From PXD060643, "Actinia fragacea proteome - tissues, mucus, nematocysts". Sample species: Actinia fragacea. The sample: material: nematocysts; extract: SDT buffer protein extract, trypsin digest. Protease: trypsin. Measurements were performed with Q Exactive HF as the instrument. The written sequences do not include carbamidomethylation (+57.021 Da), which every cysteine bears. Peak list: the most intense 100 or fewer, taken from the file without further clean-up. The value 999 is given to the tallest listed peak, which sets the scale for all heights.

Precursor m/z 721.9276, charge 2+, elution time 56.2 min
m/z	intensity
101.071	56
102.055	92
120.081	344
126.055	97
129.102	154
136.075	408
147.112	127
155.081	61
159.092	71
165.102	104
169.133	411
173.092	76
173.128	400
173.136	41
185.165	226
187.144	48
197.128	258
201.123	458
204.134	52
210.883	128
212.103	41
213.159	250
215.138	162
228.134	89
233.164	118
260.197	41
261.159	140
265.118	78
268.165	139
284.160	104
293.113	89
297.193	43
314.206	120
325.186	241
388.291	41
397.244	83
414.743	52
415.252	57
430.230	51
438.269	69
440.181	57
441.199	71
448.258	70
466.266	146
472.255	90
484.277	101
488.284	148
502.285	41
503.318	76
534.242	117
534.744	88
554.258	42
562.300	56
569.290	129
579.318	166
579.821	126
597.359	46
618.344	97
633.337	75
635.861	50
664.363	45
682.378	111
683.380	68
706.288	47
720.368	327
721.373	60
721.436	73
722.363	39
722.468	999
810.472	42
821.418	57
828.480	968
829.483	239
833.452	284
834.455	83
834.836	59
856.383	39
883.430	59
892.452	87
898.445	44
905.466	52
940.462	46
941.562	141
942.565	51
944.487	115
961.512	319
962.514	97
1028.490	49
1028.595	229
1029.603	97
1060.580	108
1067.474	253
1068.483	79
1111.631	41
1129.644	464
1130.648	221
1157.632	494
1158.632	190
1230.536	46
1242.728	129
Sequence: SLITSLPIDDKLK
Match confidence: 0.99
PTMs: none; Molecular formula: C65H115N15O21; Calculated mass: 1441.8392 Da; Share of listed intensity explained: 34%; Order not fixed by the main ion series: S1-L2, P7-I8
Peaks accounted for: 147.112 y1, 260.197 y2, 388.291 y3, 503.318 y4, 618.344 y5, 828.480 y7, 414.743 y7^2, 941.562 y8, 1028.595 y9, 1129.644 y10, 1242.728 y11, 201.123 b2, 314.206 b3, 415.252 b4, 502.285 b5, 129.102 y1-18, 810.472 y7-18, 1111.631 y10-18, 397.244 b4-18, 484.277 b5-18, 597.359 b6-18, 173.128 a2, 441.199 internal PIDD, 569.290 internal PIDDK, 682.378 internal PIDDKL, 683.380 internal PIDDKL iso1, 829.483 y7 iso1, 942.565 y8 iso1, 1029.603 y9 iso1, 1130.648 y10 iso1